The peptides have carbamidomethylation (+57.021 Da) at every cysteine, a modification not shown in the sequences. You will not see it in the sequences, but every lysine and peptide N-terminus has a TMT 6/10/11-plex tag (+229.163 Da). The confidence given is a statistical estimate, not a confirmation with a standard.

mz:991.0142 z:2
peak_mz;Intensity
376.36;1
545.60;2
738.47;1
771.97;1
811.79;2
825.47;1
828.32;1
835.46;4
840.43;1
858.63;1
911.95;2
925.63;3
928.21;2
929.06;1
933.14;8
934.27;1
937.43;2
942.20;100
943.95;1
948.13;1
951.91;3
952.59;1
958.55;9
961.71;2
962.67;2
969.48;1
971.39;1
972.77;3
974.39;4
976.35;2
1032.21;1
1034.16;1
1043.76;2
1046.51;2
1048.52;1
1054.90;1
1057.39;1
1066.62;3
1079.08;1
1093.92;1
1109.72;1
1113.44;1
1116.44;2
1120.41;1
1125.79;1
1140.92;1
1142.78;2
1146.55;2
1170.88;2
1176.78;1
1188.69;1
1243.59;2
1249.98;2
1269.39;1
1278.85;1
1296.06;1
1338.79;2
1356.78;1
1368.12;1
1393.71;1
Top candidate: S[+79.9663]LDIAEAHPQFSK
Estimated confidence: 99%
Modifications: phosphorylation on S1
Mass error: +0.8 ppm
Intensity explained: 54%
Bonds covered: 3 of 12
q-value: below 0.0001
Taxon: Mus musculus
Annotation: y5 = 835.46, y6 +H = 972.77, y7 +A = 1043.76, b6-98 = 840.43, b8-98 = 1048.52, parent-98^2+ = 942.20

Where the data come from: This sample is of Mus musculus origin. Digestion of the proteins employed trypsin. Precursors were fragmented using CID; instrument: Orbitrap Fusion. The fragment scans are low resolution (about ±0.5 m/z).